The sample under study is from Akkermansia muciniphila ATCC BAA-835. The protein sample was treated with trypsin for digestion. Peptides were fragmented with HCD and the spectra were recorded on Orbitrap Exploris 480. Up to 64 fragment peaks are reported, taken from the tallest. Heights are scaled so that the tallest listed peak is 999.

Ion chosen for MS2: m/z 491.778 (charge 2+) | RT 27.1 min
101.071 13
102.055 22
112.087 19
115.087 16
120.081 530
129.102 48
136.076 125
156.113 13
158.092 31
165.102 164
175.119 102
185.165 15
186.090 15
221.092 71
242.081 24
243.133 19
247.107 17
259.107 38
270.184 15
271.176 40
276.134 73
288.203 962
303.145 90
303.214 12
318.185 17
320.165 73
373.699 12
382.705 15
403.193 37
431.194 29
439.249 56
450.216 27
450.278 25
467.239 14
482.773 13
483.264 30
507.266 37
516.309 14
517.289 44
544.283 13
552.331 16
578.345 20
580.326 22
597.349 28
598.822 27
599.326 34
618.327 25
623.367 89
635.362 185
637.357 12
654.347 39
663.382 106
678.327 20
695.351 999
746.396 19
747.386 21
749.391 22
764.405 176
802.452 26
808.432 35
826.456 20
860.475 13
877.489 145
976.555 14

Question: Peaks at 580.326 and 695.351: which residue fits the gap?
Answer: Difference 115.025, in line with aspartate (D) (residue mass 115.027).

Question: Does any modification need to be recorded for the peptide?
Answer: The answer is no.

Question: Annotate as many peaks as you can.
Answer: imm R-NH3 at 112.087, imm F at 120.081, imm Y at 136.076, y1-NH3 at 158.092, y1 at 175.119, y2-NH3 at 271.176, y2 at 288.203, b2-NH3 at 303.145, a3 at 439.249, b3-NH3 at 450.216, b3 at 467.239, parent-H2O^2+ at 482.773, parent-NH3^2+ at 483.264, y4 at 516.309, a4 at 552.331, b4 at 580.326, y5 at 663.382, b5-NH3 at 678.327, b5 at 695.351, y6-NH3 at 802.452, b6 at 808.432

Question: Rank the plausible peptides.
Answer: {"YRFLDLR": 0.95}
Looks chimeric with: FQYGVLEGQFRK, charge 3, m/z 491.26; its peaks: b2 at 276.134, y2 at 303.214, y3 at 450.278, y5 at 635.362, y6 at 764.405, y7 at 877.489, y8 at 976.555